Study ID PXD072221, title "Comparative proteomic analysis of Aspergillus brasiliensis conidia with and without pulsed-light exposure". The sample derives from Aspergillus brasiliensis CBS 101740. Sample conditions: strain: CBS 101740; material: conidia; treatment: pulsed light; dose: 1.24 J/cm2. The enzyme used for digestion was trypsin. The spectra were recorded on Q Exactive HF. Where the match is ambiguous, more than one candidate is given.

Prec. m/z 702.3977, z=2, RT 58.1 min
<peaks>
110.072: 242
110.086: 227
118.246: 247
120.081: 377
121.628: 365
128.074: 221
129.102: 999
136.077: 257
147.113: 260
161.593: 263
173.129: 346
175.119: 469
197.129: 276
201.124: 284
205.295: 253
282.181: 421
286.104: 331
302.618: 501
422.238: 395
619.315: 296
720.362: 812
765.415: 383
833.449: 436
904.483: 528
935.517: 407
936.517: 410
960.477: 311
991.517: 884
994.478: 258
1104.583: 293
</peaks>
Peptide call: LSVLSAITSTQQR
Confidence: high
Monoisotopic mass: 1402.7780 Da | Precursor mass error: +2.0 ppm | Share of listed intensity explained: 38% | Bonds covered: 7 of 12 | Measured neutral mass: 1402.781 Da
Matched peaks:
175.119	y1
619.315	y5
720.362	y6
833.449	y7
904.483	y8
991.517	y9
201.124	b2
282.181	b3-18
173.129	a2